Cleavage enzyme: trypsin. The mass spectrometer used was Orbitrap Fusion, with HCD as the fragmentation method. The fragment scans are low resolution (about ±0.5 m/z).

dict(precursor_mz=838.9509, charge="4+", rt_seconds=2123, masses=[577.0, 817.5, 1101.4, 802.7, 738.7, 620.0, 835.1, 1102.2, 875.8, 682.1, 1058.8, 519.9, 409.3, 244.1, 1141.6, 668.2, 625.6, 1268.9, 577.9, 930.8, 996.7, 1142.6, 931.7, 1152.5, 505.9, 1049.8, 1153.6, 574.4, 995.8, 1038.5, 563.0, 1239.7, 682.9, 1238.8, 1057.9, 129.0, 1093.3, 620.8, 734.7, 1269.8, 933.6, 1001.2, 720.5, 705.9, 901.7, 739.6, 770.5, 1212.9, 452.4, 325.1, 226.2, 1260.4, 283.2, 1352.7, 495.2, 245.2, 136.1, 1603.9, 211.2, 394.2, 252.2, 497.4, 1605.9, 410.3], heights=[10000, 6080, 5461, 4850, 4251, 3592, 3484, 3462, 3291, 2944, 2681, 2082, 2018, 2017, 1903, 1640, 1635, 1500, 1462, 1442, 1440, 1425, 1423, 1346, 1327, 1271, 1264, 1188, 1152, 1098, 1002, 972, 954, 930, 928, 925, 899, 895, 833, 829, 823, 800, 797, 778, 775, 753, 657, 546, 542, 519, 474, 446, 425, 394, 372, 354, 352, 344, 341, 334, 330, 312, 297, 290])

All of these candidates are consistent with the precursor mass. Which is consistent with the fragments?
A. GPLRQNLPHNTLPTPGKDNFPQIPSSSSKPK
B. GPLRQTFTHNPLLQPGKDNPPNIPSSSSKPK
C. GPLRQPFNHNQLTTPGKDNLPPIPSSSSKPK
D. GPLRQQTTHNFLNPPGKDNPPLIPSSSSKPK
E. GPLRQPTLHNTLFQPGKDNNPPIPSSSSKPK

B = GPLRQTFTHNPLLQPGKDNPPNIPSSSSKPK. A count of matched b and y ions gives 12 for A, 28 for B, 17 for C, 14 for D and 20 for E.

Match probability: 99%
Fragment ions:
129.0  y1-18
226.2  y2-18
244.1  y2
409.3  y8(2+)
519.9  b9(2+)
577.0  b10(2+)
620.0  y12(2+)
625.6  b11(2+)
682.1  b12(2+)
705.9  b19(3+)
720.5  y7
734.7  y21(3+) or y14(2+)
738.7  b13(2+)
770.5  b21(3+)
802.7  b14(2+)
817.5  y8
875.8  y17(2+)
995.8  y19(2+)
1001.2  b18(2+)
1038.5  b9
1057.9  b19(2+)
1101.4  y21(2+)
1141.6  y11
1142.6  y11 isotope
1152.5  b10
1238.8  y12
1268.9  b23(2+)
1352.7  y13
1603.9  b14